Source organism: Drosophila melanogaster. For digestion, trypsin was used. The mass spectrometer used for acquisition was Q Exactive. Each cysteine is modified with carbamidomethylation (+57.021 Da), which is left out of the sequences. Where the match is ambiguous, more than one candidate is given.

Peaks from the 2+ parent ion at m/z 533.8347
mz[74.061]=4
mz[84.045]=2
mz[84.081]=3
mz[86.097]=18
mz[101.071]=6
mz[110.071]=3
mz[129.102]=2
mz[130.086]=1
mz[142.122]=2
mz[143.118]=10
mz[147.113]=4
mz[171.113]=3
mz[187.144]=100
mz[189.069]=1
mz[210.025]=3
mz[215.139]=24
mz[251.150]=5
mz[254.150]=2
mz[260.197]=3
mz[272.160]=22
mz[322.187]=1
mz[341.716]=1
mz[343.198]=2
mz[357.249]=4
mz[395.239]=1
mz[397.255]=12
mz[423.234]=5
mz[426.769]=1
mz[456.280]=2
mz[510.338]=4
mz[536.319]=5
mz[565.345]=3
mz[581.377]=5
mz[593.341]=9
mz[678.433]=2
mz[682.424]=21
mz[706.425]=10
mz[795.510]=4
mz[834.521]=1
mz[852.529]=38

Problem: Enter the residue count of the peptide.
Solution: The peptide is 10 residues long.

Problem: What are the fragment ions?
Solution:
- 74.06: a1+
- 84.08: immonium K-NH3
- 86.10: immonium L/I
- 110.07: immonium H
- 129.10: y1-H2O+
- 130.09: y1-NH3+
- 143.12: int(LG-CO)
- 147.11: y1+
- 171.11: int(LG)
- 187.14: a2+
- 215.14: b2+
- 251.15: int(LH)
- 254.15: b3-H2O+
- 260.20: y2+
- 272.16: b3+
- 322.19: int(ALH)
- 341.72: y6++
- 343.20: int(GITA)
- 397.26: y3+
- 423.23: int(TALH)
- 426.77: y8++
- 510.34: y4+
- 581.38: y5+
- 682.42: y6+
- 795.51: y7+
- 834.52: y8-H2O+
- 852.53: y8+

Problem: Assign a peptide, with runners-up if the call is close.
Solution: {"TLGITALHIK": 0.99}

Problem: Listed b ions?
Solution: b2 and b3.

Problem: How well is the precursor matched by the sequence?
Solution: The error is +0.2 ppm, given a calculated m/z of 533.8346.